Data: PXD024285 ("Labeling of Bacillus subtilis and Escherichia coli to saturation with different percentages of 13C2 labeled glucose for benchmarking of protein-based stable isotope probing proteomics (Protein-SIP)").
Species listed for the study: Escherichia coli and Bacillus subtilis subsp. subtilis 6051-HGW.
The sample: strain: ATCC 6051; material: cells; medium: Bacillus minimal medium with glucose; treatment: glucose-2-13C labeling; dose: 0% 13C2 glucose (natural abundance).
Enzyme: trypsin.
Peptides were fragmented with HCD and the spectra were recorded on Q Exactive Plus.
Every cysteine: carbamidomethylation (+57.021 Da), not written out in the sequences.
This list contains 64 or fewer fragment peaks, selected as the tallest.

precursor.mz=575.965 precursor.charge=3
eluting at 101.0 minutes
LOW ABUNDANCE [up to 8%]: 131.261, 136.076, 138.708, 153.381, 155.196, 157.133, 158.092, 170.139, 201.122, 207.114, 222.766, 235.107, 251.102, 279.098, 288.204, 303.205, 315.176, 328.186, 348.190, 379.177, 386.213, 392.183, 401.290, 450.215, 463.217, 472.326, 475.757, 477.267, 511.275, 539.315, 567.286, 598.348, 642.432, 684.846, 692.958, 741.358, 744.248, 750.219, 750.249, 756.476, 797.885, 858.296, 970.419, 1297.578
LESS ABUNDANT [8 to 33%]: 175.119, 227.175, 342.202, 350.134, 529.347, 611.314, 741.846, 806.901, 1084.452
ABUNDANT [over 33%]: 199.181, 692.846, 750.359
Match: LLDYAEAGDNIGALLR and a sodium ion in place of a proton (+21.982 Da), position not fixed by the fragments
Certainty: 0.90
From protein: Elongation factor Tu (tuf, P33166)
Protein positions: 267-282
Measured neutral mass: 1724.873 Da
Ion assignments:
- 175.119: y1
- 288.204: y2
- 401.290: y3
- 472.326: y4
- 529.347: y5
- 642.432: y6
- 756.476: y7
- 475.757: y9++
- 511.275: y10++
- 611.314: y12++
- 692.846: y13++
- 750.359: y14++
- 806.901: y15++
- 227.175: b2
- 342.202: b3
- 970.419: b9
- 1084.452: b10
- 158.092: y1-NH3
- 567.286: y11-NH3++
- 741.358: y14-H2O++
- 741.846: y14-NH3++
- 199.181: a2
- 207.114: int. YA-CO
- 235.107: int. YA
- 251.102: int. DY-CO
- 279.098: int. DY
- 350.134: int. DYA
- 392.183: int. LDY
- 463.217: int. LDYA
- 136.076: Imm-Y